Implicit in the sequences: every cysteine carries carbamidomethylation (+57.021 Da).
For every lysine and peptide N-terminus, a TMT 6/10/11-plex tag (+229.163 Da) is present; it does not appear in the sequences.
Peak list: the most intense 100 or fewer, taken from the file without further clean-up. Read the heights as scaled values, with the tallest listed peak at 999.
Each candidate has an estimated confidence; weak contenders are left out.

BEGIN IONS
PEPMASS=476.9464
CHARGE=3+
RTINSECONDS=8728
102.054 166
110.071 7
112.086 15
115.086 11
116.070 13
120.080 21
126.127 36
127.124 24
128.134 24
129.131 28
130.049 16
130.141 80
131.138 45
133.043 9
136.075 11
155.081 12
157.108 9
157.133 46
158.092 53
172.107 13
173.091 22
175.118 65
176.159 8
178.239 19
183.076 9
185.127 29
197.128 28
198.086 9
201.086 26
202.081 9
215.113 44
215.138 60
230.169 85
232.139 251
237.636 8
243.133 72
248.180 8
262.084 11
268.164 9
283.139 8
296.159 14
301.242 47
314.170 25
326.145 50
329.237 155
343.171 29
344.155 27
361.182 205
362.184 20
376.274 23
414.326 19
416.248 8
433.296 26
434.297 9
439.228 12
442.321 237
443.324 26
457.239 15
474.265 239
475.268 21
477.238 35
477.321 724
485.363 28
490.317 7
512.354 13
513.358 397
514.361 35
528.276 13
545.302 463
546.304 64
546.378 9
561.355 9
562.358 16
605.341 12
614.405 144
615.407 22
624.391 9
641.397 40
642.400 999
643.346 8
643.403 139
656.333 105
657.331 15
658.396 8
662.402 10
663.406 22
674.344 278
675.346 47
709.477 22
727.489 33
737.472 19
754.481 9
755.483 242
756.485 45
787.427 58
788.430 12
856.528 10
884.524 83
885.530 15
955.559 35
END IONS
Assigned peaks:
ion	m/z
imm E	102.054
imm R-NH3	112.086
tag reporter	126.127
tag reporter	127.124
tag reporter	128.134
tag reporter	129.131
tag reporter	130.141
tag reporter	131.138
y1-H2O	157.108
int. LA-CO	157.133
y1-NH3	158.092
int. AE-CO	173.091
y1	175.118
int. AE-H2O	183.076
int. LA	185.127
int. AE	201.086
y2-NH3	215.113
int. EL-CO	215.138
whole tag	230.169
y2	232.139
y4^2+	237.636
int. EL	243.133
int. LAE-H2O	296.159
a1	301.242
int. LAE	314.170
b1	329.237
y3-H2O	343.171
y3-NH3	344.155
y3	361.182
y3 iso1	362.184
a2	414.326
b2	442.321
b2 iso1	443.324
y4-NH3	457.239
y4	474.265
y4 iso1	475.268
a3	485.363
b3	513.358
b3 iso1	514.361
y5-NH3	528.276
y5	545.302
y5 iso1	546.304
a4	614.405
a4 iso1	615.407
b4-H2O	624.391
b4	642.400
b4 iso1	643.403
y6-H2O	656.333
y6	674.344
y6 iso1	675.346
a5	727.489
b5-H2O	737.472
b5	755.483
b5 iso1	756.485
y7	787.427
y7 iso1	788.430
a6	856.528
b6	884.524
b6 iso1	885.530
b7	955.559
Proposed peptide: VLAELEALEGR [99%]
PTMs: only the fixed ones; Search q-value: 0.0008; Taxon: Felis catus; Observed mass: 1427.817 Da; Peptide ends: one end was not made by the enzyme; Order taken from the database: none

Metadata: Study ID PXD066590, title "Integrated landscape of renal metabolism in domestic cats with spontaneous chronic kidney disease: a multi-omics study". The material is from Felis catus. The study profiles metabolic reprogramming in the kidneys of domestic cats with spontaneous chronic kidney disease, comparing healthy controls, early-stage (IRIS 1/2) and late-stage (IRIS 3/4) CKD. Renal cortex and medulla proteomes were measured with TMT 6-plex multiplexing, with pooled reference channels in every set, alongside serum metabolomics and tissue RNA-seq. Conditions of this sample: material: kidney cortex. Peptides were produced with trypsin as the protease. Acquired on Orbitrap Fusion Lumos.